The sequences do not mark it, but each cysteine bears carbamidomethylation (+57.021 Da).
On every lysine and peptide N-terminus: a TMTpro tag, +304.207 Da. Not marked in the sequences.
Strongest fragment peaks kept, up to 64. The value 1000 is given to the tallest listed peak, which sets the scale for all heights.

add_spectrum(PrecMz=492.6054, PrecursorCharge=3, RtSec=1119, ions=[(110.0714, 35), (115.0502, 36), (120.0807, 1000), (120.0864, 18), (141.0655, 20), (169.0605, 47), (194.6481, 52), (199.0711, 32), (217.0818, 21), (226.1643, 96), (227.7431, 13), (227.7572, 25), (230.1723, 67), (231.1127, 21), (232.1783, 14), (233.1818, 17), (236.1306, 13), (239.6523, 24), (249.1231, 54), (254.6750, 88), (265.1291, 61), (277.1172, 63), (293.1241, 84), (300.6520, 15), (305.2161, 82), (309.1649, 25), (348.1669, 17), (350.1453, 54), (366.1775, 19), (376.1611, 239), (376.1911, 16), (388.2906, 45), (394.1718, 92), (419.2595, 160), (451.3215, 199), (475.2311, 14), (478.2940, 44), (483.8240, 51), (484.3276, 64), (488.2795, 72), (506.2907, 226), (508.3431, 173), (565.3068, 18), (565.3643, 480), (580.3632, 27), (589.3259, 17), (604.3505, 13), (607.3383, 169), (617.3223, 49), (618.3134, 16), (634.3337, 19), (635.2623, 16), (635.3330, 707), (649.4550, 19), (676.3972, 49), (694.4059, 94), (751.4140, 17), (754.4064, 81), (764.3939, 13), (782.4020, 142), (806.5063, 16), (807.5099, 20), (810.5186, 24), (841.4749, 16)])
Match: NSEFEGGK (99%)
Monoisotopic mass: 1474.7913 Da; Precursor error: +2.1 ppm; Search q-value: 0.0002; Source protein: Nuclear pore complex protein Nup88 (NUP88, Q99567); Residues: 143-150; Species: Homo sapiens; Neutral mass: 1474.794 Da; Residues whose order the peaks leave open: none
Fragment annotation: 451.3215 is y1; 226.1643 is y1^2+; 508.3431 is y2; 254.6750 is y2^2+; 565.3643 is y3; 694.4059 is y4; 841.4749 is y5; 419.2595 is b1; 506.2907 is b2; 635.3330 is b3; 782.4020 is b4; 676.3972 is y4-18; 488.2795 is b2-18; 617.3223 is b3-18; 764.3939 is b4-18; 478.2940 is a2; 607.3383 is a3; 754.4064 is a4; 115.0502 is int GG; 199.0711 is int SE-18; 217.0818 is int SE; 249.1231 is int EF-28; 277.1172 is int EF; 120.0807 is immonium F; 305.2161 is whole tag

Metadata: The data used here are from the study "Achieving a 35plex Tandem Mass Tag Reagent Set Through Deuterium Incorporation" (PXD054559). organism=Homo sapiens. The protease used was trypsin. The method of fragmentation was HCD.